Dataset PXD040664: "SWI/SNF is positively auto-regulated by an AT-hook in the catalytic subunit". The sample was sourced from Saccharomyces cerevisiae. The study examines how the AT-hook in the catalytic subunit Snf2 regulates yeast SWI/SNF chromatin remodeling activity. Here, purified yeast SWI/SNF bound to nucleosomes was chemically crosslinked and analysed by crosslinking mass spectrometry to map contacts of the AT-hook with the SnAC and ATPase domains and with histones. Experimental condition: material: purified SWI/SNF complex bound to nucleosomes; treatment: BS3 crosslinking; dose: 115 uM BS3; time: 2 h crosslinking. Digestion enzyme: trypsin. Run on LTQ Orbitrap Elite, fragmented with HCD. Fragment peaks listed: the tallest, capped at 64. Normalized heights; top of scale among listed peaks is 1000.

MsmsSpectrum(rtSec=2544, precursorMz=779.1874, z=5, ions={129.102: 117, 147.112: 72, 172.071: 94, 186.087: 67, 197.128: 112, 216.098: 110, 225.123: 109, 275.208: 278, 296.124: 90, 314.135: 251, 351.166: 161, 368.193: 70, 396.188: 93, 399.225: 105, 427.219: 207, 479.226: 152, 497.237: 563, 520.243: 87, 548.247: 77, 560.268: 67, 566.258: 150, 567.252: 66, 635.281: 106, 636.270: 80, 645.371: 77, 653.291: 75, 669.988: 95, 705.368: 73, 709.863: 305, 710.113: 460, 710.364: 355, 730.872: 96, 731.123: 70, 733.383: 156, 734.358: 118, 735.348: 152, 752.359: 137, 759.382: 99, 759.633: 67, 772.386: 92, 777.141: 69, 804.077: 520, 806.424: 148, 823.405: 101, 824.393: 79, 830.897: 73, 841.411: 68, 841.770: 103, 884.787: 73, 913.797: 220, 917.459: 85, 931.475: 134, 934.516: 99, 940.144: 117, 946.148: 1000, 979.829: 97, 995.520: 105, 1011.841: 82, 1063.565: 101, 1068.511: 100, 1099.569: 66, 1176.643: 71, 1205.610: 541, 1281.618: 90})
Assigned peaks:
129.10	y1-H2O
147.11	y1
172.07	internal GN
186.09	internal AN
197.13	a2
216.10	internal NT
225.12	b2
275.21	y2
296.12	internal PSE-H2O
314.14	internal PSE
368.19	a4
396.19	b4
427.22	internal PSEI
479.23	b5-H2O
497.24	b5
566.26	b6-H2O
645.37	y11²⁺
653.29	b7-H2O
733.38	y19³⁺
752.36	b8-H2O
804.08	y21³⁺
806.42	y7
841.41	b9
841.77	y22³⁺
884.79	y23³⁺
913.80	y24³⁺
931.48	y16²⁺
934.52	y8
946.15	y25³⁺
979.83	y26³⁺
995.52	y17²⁺
1063.57	y9
1099.57	y19²⁺
1176.64	y10
1205.61	y21²⁺
Rank 1: [-17.0265]-QLGNTSSVANTPSEIPDAHKAEQEDIIEKTESVDKK (99%)
PTMs: cyclisation to pyroglutamate on the N-terminus
Chemical formula: C164H267N45O64
Calculated monoisotopic mass: 3890.9021 Da
Error: -0.4 ppm
Matched intensity: 64%
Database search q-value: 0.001
Species: Saccharomyces cerevisiae